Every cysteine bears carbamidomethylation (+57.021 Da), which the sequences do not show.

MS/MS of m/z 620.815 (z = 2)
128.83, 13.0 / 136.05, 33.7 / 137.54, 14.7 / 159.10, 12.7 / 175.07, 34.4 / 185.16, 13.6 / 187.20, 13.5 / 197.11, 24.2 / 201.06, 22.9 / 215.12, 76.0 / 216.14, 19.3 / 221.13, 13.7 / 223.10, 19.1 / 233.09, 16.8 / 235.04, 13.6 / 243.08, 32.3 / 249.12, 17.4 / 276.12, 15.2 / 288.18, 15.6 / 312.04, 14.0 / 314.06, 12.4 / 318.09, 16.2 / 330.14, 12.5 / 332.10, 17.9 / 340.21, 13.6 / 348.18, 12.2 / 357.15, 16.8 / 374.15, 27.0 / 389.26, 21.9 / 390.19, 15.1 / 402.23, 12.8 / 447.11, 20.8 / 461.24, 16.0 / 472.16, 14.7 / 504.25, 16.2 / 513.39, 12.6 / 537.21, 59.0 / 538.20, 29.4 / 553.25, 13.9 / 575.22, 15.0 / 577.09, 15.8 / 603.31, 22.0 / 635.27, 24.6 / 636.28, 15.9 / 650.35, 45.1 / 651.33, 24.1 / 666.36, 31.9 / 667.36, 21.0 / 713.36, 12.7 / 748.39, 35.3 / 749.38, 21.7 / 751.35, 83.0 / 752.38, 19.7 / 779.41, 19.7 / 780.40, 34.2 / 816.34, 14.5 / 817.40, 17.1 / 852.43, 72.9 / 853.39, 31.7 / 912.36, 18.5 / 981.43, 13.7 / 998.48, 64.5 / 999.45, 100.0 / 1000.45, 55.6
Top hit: LESYLMDTIR
P(correct): 0.99
Next best: none
Mods: none
Formula: C54H89N13O18S
Intensity explained: 31%
Bonds covered: 8 of 9
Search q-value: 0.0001
Species: Trichodesmium erythraeum
Neutral mass: 1239.615 Da
Fragment annotation: 136.05 imm. Y, 175.07 y1, 215.12 a2, 243.08 b2, 288.18 y2, 330.14 b3, 389.26 y3, 504.25 y4, 635.27 y5, 748.39 y6, 749.38 y6+i, 852.43 b7, 853.39 b7+i, 981.43 y8-NH3, 998.48 y8

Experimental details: Organism: Trichodesmium erythraeum IMS101. Proteolysis was carried out with trypsin. Source instrument: Orbitrap Fusion. Fragment tolerance: 0.5 m/z.